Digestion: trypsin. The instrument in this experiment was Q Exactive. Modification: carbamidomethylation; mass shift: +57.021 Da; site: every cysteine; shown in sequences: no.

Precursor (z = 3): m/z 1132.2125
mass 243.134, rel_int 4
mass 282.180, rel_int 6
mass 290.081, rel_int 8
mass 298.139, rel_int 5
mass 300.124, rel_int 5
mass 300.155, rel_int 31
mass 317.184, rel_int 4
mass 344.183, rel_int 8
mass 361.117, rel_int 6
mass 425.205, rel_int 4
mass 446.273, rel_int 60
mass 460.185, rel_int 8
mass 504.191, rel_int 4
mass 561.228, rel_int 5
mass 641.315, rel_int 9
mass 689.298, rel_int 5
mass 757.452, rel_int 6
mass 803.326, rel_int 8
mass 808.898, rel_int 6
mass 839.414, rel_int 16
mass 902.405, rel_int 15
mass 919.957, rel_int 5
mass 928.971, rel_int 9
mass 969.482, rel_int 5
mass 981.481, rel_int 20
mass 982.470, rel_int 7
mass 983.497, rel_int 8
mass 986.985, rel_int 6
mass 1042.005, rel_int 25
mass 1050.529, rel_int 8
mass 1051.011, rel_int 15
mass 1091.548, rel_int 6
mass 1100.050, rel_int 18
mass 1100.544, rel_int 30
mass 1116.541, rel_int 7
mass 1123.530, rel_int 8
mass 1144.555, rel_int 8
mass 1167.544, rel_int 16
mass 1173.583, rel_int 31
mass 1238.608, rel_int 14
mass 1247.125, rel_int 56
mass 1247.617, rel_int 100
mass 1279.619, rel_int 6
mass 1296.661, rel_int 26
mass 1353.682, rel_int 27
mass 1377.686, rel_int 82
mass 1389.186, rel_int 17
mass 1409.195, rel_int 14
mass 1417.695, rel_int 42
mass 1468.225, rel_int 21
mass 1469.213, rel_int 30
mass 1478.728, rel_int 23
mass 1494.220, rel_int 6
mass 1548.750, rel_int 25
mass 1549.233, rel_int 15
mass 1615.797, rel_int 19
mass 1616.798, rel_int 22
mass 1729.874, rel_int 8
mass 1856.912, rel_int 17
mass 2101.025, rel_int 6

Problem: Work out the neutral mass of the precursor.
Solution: 3393.616 Da; that is (m/z − 1.00728) times 3.

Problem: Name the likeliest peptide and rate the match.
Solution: VAECTGANVFFVQDGALHTPIADCFLDGITR
Probability: 99%

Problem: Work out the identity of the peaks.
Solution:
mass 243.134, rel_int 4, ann none
mass 282.180, rel_int 6, ann int PIA
mass 290.081, rel_int 8, ann int EC
mass 298.139, rel_int 5, ann none
mass 300.124, rel_int 5, ann none
mass 300.155, rel_int 31, ann b3
mass 317.184, rel_int 4, ann none
mass 344.183, rel_int 8, ann none
mass 361.117, rel_int 6, ann int AEC
mass 425.205, rel_int 4, ann none
mass 446.273, rel_int 60, ann y4
mass 460.185, rel_int 8, ann b4
mass 504.191, rel_int 4, ann none
mass 561.228, rel_int 5, ann b5
mass 641.315, rel_int 9, ann none
mass 689.298, rel_int 5, ann b7
mass 757.452, rel_int 6, ann none
mass 803.326, rel_int 8, ann b8
mass 808.898, rel_int 6, ann none
mass 839.414, rel_int 16, ann none
mass 902.405, rel_int 15, ann b9
mass 919.957, rel_int 5, ann y17-H2O(2+)
mass 928.971, rel_int 9, ann y17(2+)
mass 969.482, rel_int 5, ann none
mass 981.481, rel_int 20, ann y8
mass 982.470, rel_int 7, ann none
mass 983.497, rel_int 8, ann none
mass 986.985, rel_int 6, ann none
mass 1042.005, rel_int 25, ann y19-NH3(2+)
mass 1050.529, rel_int 8, ann y19(2+)
mass 1051.011, rel_int 15, ann none
mass 1091.548, rel_int 6, ann y20-NH3(2+)
mass 1100.050, rel_int 18, ann y20(2+)
mass 1100.544, rel_int 30, ann y20(2+) isotope
mass 1116.541, rel_int 7, ann none
mass 1123.530, rel_int 8, ann none
mass 1144.555, rel_int 8, ann none
mass 1167.544, rel_int 16, ann y10
mass 1173.583, rel_int 31, ann y21(2+)
mass 1238.608, rel_int 14, ann y22-NH3(2+)
mass 1247.125, rel_int 56, ann y22(2+)
mass 1247.617, rel_int 100, ann y22(2+) isotope
mass 1279.619, rel_int 6, ann none
mass 1296.661, rel_int 26, ann y23(2+)
mass 1353.682, rel_int 27, ann y24(2+)
mass 1377.686, rel_int 82, ann y12
mass 1389.186, rel_int 17, ann y25(2+)
mass 1409.195, rel_int 14, ann y26-NH3(2+)
mass 1417.695, rel_int 42, ann b26(2+)
mass 1468.225, rel_int 21, ann y27(2+)
mass 1469.213, rel_int 30, ann none
mass 1478.728, rel_int 23, ann y13
mass 1494.220, rel_int 6, ann none
mass 1548.750, rel_int 25, ann none
mass 1549.233, rel_int 15, ann none
mass 1615.797, rel_int 19, ann y14
mass 1616.798, rel_int 22, ann y14 isotope
mass 1729.874, rel_int 8, ann none
mass 1856.912, rel_int 17, ann y17
mass 2101.025, rel_int 6, ann none

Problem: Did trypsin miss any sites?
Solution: Zero missed sites.

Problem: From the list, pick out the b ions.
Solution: b3, b4, b5, b7, b8, b9 and b26.

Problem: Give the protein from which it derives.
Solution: Branched-chain-amino-acid aminotransferase (ilvE, A0A3G8M6S6, Methylocystis rosea), residues 191 to 221.